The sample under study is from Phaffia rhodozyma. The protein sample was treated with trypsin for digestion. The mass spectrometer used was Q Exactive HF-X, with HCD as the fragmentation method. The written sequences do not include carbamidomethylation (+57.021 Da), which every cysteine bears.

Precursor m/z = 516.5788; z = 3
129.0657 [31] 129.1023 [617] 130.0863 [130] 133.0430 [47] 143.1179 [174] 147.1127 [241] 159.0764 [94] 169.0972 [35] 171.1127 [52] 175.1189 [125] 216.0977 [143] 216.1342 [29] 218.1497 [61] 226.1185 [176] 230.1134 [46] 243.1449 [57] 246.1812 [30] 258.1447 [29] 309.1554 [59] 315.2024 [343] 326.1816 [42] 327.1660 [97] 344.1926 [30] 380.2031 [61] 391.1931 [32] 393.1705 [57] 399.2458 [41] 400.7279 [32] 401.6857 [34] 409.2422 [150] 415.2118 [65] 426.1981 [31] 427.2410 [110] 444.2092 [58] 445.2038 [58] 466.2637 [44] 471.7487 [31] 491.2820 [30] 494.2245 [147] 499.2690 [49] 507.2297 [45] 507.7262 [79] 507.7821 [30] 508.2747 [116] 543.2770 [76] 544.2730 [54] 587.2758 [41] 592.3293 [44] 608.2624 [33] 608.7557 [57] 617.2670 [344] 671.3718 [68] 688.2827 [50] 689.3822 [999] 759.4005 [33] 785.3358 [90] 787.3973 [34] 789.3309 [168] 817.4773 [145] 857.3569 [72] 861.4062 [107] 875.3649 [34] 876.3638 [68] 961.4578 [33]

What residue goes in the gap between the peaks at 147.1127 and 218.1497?
The difference is 71.0370, which corresponds to alanine (A), residue mass 71.0371.

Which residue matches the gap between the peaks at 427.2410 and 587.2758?
With a residue mass of 160.0306, cysteine (C) with carbamidomethylation matches the gap of 160.0348.

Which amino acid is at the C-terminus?
K, that is, lysine.

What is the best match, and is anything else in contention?
RGNVCSDSKNDPAK, firm

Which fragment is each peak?
129.1023,y1-H2O
617.2670,b11²⁺
315.2024,y3
147.1127,y1
789.3309,b7
130.0863,y1-NH3
427.2410,b4
876.3638,b8
218.1497,y2
380.2031,y7²⁺
445.2038,internal DSKN
608.7557,b11-NH3²⁺
544.2730,y5
133.0430,immonium C(cam)
587.2758,b5
399.2458,a4
608.2624,b11-H2O²⁺
759.4005,y7
961.4578,y9

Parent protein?
Translation elongation factor 1a (A0A0F7SHI4), residues 377 to 390; number of other genes with the same peptide: 2.

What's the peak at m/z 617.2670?
The annotation at m/z 617.2670 is b11²⁺, which stands for the first 11 residues (RGNVCSDSKND), charge 2+.